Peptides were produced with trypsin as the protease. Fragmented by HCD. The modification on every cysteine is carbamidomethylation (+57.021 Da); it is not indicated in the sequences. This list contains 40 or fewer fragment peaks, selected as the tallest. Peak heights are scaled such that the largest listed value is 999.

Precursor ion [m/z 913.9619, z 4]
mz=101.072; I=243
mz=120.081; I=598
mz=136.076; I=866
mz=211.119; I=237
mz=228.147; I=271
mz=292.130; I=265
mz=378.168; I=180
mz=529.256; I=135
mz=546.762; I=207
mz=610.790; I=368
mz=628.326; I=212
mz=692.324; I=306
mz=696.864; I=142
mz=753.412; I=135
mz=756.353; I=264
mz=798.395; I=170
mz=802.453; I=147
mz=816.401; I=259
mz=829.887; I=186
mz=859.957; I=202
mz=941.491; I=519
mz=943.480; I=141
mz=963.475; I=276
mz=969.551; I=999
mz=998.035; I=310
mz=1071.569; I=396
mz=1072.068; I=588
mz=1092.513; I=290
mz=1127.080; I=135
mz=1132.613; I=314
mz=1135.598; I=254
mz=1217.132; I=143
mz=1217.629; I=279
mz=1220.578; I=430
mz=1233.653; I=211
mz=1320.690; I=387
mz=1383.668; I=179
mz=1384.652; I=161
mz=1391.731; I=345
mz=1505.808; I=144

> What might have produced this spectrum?
#1 ARPGM(+15.99)VSTFEQYQFLYDVIASTYPAQNGQVKK - 99%

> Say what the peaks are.
101.072 imm. Q; 120.081 imm. F; 136.076 imm. Y; 211.119 b2-NH3; 228.147 b2; 292.130 QY internal; 378.168 TFE internal; 529.256 b5; 546.762 b10^2; 610.790 b11^2; 628.326 b6; 692.324 b12^2; 756.353 b13^2; 798.395 b8-H2O; 802.453 y15^2; 816.401 b8; 829.887 b14^2; 859.957 y16^2; 941.491 y17^2; 963.475 b9; 969.551 y9; 998.035 y18^2; 1071.569 y19^2; 1072.068 y19^2 M+1; 1092.513 b10; 1127.080 y20-NH3^2; 1132.613 y10; 1135.598 y20^2; 1217.132 y21^2; 1217.629 y21^2 M+1; 1220.578 b11; 1233.653 y11; 1320.690 y12; 1391.731 y13

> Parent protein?
Receptor-type tyrosine-protein phosphatase C (PTPRC, P08575), residues 1207 to 1238.

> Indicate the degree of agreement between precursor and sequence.
Error +4.2 ppm vs. calculated m/z 913.9581.

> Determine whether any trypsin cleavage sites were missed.
Cleavage was missed after K31, for a total of 1.